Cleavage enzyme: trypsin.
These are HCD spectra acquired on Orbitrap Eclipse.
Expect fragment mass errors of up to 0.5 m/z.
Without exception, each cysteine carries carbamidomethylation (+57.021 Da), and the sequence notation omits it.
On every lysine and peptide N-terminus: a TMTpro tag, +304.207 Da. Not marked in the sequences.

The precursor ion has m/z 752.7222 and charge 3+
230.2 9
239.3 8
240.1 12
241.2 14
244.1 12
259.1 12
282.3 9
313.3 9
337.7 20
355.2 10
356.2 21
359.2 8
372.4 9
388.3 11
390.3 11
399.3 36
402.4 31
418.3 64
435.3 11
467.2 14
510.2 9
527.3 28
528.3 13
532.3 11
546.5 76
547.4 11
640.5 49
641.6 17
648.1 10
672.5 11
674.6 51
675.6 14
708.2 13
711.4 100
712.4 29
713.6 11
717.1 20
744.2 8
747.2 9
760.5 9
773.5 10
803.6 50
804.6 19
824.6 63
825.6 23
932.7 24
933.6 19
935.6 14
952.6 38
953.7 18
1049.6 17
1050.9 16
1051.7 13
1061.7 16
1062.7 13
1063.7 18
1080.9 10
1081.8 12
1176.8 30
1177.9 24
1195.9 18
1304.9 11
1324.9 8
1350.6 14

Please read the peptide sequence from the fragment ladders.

The neutral mass of the precursor (m/z 752.7222, 3+) is 2255.145 Da.

y series, C-terminal residue first, counted from water plus a proton (19.018):
y 399.3: +380.3 = unidentified residues
y 527.3: +128.0 = Q
y 640.5: +113.2 = L/I
y 711.4: +70.9 = A
y 824.6: +113.2 = L/I
y 952.6: +128.0 = Q
y 1324.9: +372.3 = a mass that would fit W + W
Delta mass, final y ion to intact peptide (MH+): 931.3 = unidentified residues

In the b series, reading runs from the N-terminus and begins at a proton (1.007):
b1 418.3: +417.3 = L/I with the terminal +304.21
b2 546.5: +128.2 = Q
b3 674.6: +128.1 = Q
b4 803.6: +129.0 = E
b5 932.7: +129.1 = E
b6 1061.7: +129.0 = E
b7 1176.8: +115.1 = D

The complement of y 952.6 lies 127.8 from b 1176.8: Q

So far the sequence reads LQQEEEDQQLALQ<gap 380.3>, with masses in place of the unread parts. Each L may be isoleucine.

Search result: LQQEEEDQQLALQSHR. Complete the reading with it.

SHR accounts for the 380.3 gap (calc. 380.192).
Its calculated mass is 2255.147 Da, and the precursor gives 2255.145.

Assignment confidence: confident
Peaks accounted for:
399.3 y3
527.3 y4
640.5 y5
711.4 y6
824.6 y7
952.6 y8
1324.9 y11
418.3 b1
546.5 b2
674.6 b3
803.6 b4
402.4 b4++
932.7 b5
1061.7 b6
1176.8 b7
717.1 b9++
773.5 b10++
1063.7 y9-NH3
708.2 b9-H2O++
528.3 y4 iso1
547.4 b2 iso1
641.6 y5 iso1
675.6 b3 iso1
712.4 y6 iso1
804.6 b4 iso1
825.6 y7 iso1
953.7 y8 iso1
1062.7 b6 iso1
1177.9 b7 iso1